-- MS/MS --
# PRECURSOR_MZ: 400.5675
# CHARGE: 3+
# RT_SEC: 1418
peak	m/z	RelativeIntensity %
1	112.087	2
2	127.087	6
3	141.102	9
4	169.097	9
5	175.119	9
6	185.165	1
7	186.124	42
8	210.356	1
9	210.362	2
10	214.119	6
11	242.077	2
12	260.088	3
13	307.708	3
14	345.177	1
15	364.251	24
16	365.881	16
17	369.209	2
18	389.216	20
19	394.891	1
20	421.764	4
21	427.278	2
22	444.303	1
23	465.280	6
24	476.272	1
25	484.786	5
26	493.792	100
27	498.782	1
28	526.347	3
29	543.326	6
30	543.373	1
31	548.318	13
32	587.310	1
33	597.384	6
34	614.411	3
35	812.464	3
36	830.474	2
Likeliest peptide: NVGSDIAVLRR (very high, 99%)
Mods: none; Chemical formula: C50H90N18O16; Calculated mass: 1198.6782 Da; Error: +2.0 ppm; Matched intensity: 72%; Bonds covered: 9 of 10; Measured neutral mass: 1198.681 Da; Order taken from the database: L9-R10
Peak identities: immonium R-NH3 112.087, y1 175.119, a2 186.124, b2 214.119, internal-GSD-H2O 242.077, internal-GSD 260.088, y5++ 307.708, y6++ 364.251, precursor-NH3+++ 394.891, y7++ 421.764, y3-NH3 427.278, y3 444.303, y8++ 465.280, y9-H2O++ 484.786, y9++ 493.792, y4-NH3 526.347, y10++ 543.326, y4 543.373, y5-NH3 597.384, y5 614.411

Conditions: The material is from Homo sapiens. The sample: strain: U2OS; material: cells; method: Q Exactive HF; fraction: F5. Protease for the digest: trypsin. Peptides were fragmented with HCD.